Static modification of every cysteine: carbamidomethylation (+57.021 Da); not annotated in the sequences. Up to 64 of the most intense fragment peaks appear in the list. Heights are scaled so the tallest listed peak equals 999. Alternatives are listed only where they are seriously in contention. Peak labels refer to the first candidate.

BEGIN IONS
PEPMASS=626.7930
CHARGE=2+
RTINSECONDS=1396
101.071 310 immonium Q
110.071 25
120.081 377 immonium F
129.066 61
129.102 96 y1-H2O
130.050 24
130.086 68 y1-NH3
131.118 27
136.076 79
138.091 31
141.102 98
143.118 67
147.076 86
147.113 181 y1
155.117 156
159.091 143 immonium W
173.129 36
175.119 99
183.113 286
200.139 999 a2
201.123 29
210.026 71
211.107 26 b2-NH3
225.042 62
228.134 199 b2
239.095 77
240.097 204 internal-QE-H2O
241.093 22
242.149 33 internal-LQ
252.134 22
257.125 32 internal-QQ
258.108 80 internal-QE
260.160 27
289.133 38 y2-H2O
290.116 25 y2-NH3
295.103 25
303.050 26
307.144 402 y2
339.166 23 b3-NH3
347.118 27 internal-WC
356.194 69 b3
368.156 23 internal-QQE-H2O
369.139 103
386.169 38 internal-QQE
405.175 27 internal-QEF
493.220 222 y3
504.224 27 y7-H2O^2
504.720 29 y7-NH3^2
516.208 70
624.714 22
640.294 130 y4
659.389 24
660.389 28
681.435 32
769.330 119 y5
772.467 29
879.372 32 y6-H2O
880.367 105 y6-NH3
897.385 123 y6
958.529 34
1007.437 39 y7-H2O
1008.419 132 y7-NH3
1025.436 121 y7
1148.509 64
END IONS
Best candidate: NLQQEFWCK
Estimated confidence: confident
Competing matches: none found
Modified residues: only the fixed ones | Chemical formula: C56H81N15O16S | Mass error: +0.6 ppm | Explained intensity: 71% | Backbone bonds with an ion: 7 of 8 | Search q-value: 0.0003 | Protein: Nuclear pore complex protein Nup160 (NUP160, Q12769) | Protein's organism: Homo sapiens | Measured neutral mass: 1251.571 Da | Stretches of unproven order: N1-L2

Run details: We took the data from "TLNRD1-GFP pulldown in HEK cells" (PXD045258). Organism of origin: Homo sapiens. Sample conditions: strain: HEK293T; material: cell lysate; genotype: transient expression of GFP; treatment: GFP bait (control); medium: DMEM with 10% fetal bovine serum; extract: GFP-Trap pulldown. The protein sample was treated with trypsin for digestion. Acquired on Orbitrap Fusion Lumos with HCD.